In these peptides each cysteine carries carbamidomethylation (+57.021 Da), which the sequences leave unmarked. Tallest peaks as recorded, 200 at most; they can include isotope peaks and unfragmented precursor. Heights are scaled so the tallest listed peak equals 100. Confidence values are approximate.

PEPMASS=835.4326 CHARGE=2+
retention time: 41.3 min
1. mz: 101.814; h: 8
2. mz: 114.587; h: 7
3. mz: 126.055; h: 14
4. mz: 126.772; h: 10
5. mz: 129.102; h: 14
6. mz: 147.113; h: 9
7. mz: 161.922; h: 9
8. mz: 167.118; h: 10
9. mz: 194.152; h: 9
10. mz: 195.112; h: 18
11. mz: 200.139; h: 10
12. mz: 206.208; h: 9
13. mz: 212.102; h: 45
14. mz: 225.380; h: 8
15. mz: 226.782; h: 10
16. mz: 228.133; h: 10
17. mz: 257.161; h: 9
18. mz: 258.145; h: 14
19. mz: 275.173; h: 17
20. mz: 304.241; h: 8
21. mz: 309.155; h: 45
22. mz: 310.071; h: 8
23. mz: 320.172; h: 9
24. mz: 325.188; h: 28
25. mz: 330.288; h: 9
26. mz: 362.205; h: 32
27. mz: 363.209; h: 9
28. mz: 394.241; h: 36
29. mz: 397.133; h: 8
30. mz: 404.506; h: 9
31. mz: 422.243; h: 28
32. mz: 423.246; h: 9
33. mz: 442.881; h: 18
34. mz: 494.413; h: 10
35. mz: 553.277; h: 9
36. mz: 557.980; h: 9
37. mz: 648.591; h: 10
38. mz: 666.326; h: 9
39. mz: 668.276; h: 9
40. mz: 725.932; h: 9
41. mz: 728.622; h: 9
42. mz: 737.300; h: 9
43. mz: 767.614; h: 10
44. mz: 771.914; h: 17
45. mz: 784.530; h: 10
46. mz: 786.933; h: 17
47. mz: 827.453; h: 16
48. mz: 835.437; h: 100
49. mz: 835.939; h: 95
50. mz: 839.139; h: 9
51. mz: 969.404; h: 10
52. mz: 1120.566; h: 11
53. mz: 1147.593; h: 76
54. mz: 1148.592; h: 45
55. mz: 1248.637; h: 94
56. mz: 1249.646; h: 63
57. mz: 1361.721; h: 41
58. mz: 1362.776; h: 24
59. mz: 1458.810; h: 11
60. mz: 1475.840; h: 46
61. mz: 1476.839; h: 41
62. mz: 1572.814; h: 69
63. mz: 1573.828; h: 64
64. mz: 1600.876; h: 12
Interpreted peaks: 147.113 y1 | 275.173 y2 | 362.205 y3 | 1147.593 y9 | 1248.637 y10 | 1361.721 y11 | 1572.814 y13 | 195.112 b2 | 309.155 b3 | 422.243 b4 | 129.102 y1-H2O | 257.161 y2-H2O | 258.145 y2-NH3 | 167.118 a2 | 835.437 parent^2 | 200.139 int NL-CO | 212.102 int PN | 228.133 int NL | 320.172 int YR | 325.188 int PNL | 363.209 y3 isotope | 423.246 b4 isotope | 835.939 parent^2 isotope | 1148.592 y9 isotope | 1249.646 y10 isotope | 1573.828 y13 isotope
Likeliest peptide: PPNLTGYYRFVSQK
Probability: 0.99
PTMs: none
Elemental formula: C78H116N20O21
Theoretical neutral mass: 1668.8624 Da
Precursor mass error: -7.0 ppm
Matched intensity: 66%
Backbone bonds with an ion: 8 of 13
From protein: Retinol-binding protein 5 (RBP5, P82980)
Residues: 2-15
Taxon: Homo sapiens
Observed mass: 1668.851 Da

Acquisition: Sample organism: Homo sapiens. The proteins underwent trypsin digestion. Tandem mass spectra were obtained by HCD.